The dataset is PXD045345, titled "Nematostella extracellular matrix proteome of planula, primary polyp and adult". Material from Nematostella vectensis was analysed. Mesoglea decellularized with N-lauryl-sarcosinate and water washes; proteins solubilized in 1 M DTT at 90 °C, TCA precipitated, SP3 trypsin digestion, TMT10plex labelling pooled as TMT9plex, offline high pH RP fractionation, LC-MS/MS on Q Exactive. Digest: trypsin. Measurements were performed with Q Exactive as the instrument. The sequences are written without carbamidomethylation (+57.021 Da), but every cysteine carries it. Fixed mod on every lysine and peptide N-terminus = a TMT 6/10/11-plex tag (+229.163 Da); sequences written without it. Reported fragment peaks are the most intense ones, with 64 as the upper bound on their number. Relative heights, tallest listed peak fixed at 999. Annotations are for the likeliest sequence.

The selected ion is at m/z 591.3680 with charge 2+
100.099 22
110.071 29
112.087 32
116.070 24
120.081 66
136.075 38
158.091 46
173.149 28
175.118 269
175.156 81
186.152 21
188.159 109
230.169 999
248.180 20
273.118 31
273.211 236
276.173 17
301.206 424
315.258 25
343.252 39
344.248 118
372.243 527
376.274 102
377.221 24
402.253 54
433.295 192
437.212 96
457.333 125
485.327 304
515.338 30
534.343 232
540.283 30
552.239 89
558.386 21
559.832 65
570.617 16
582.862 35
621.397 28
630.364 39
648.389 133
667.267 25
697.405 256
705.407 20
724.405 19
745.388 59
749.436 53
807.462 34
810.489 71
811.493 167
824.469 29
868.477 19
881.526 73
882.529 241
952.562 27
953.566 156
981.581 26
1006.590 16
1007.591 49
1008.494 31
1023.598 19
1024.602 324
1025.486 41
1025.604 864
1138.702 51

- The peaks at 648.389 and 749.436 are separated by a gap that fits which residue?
  A residue mass of 101.048, that of threonine (T), matches the observed gap of 101.047.

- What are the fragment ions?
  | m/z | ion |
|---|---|
| 136.075 | immonium Y |
| 230.169 | whole tag |
| 273.211 | a1 |
| 301.206 | b1 |
| 344.248 | a2 |
| 372.243 | b2 |
| 376.274 | y1 |
| 433.295 | y2 |
| 457.333 | a3 |
| 485.327 | b3 |
| 534.343 | y3 |
| 648.389 | b4 |
| 697.405 | y4 |
| 749.436 | b5 |
| 810.489 | y5 |
| 881.526 | y6 |

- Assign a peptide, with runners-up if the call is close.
  AAIYTGK - 99%